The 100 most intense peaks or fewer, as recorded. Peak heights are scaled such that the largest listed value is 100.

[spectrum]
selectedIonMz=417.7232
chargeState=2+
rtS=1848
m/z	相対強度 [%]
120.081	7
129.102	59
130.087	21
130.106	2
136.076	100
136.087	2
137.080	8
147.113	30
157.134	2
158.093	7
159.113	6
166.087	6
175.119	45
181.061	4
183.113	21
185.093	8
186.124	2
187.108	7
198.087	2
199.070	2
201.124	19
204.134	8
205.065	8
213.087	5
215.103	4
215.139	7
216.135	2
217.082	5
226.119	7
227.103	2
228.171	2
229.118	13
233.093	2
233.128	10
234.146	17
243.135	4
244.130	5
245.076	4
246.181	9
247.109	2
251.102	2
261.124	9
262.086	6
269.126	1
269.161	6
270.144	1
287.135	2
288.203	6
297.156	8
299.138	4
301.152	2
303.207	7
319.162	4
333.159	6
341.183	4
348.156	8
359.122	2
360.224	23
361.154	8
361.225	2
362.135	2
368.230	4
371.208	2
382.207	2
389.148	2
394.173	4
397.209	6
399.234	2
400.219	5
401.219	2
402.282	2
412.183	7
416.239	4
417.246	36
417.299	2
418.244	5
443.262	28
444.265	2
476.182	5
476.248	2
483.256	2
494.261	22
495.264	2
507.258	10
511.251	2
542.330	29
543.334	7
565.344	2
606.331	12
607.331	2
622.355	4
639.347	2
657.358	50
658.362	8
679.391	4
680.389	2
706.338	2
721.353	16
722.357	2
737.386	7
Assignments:
  129.102 y1-H2O
  657.358 y7-CH4SO
  147.113 y1
  542.330 y6-CH4SO
  443.262 y5-CH4SO
  360.224 y4
  130.087 y1-NH3
  201.124 a2
  721.353 y7
  229.118 b2
  606.331 y6
  507.258 y5
  246.181 y2
  658.362 y7-CH4SO iso1
  543.334 y6-CH4SO iso1
  303.207 y3
  722.357 y7 iso1
  444.265 y5-CH4SO iso1
  228.171 y2-H2O
  130.106 y1-H2O iso1
  361.225 y4 iso1
  607.331 y6 iso1
Possible peptides:
* LDVM(+15.99)GGVK (0.99)
Mods: oxidation on M4
Elemental formula: C35H63N9O12S
Monoisotopic mass: 833.4317 Da
Error: +0.2 ppm
Bond coverage: 7 of 7
Protein's organism: Treponema denticola
Precursor neutral mass: 833.432 Da
Order not fixed by the main ion series: none

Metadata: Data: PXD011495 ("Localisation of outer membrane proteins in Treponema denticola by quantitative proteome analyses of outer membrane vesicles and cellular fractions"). Source organism: Treponema denticola ATCC 35405. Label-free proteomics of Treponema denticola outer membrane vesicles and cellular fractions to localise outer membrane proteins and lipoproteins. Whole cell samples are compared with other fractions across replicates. Sample details: strain: ATCC 35405. The enzyme used for digestion was trypsin. Note that the data were acquired on Q Exactive with HCD fragmentation.